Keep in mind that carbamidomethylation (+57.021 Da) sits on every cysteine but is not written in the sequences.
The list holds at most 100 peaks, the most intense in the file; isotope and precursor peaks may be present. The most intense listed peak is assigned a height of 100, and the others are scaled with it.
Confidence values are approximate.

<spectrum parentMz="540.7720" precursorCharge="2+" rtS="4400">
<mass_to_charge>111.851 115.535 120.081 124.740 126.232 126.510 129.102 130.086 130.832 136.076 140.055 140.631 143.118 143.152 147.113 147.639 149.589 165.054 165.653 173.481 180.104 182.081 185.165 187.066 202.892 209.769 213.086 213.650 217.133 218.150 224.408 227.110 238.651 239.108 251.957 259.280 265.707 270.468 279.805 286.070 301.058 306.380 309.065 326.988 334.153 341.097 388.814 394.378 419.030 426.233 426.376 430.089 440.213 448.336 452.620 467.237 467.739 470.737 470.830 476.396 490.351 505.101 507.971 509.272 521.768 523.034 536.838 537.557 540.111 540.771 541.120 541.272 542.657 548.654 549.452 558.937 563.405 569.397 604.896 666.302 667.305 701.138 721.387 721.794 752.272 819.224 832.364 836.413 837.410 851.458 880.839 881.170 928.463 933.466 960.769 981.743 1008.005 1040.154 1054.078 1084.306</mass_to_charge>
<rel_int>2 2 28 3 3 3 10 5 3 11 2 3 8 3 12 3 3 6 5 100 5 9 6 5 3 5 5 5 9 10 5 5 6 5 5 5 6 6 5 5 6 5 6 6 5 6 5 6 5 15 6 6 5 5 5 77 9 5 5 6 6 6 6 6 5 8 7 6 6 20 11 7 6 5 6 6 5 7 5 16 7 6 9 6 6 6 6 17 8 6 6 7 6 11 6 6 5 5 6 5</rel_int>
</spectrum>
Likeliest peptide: FPDENFIAK
How sure: 75%
Not ruled out: FPDENFALK (prob. 20%)
Observed mass: 1079.529 Da
Peak annotations (top candidate): 120.081 Imm-F, 129.102 y(1)-18, 130.086 y(1)-17, 147.113 y(1), 217.133 a(2), 218.150 y(2), 467.237 y(8)^2, 467.739 y(8)^2 iso1, 540.771 parent^2, 541.272 parent^2 iso1, 721.387 y(6), 836.413 y(7), 837.410 y(7) iso1, 933.466 y(8)

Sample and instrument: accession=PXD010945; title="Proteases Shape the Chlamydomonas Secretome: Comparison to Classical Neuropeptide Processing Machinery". The material is from Chlamydomonas reinhardtii. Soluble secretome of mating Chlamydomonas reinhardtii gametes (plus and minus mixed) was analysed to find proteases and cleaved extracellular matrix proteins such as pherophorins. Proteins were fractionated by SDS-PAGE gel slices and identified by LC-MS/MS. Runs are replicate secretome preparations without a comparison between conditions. Sample conditions: material: soluble secretome of mating gametes; extract: SDS-PAGE gel slice, tryptic digest. The proteins had been digested by trypsin. The measurements used Orbitrap Fusion as the mass spectrometer and HCD for fragmentation.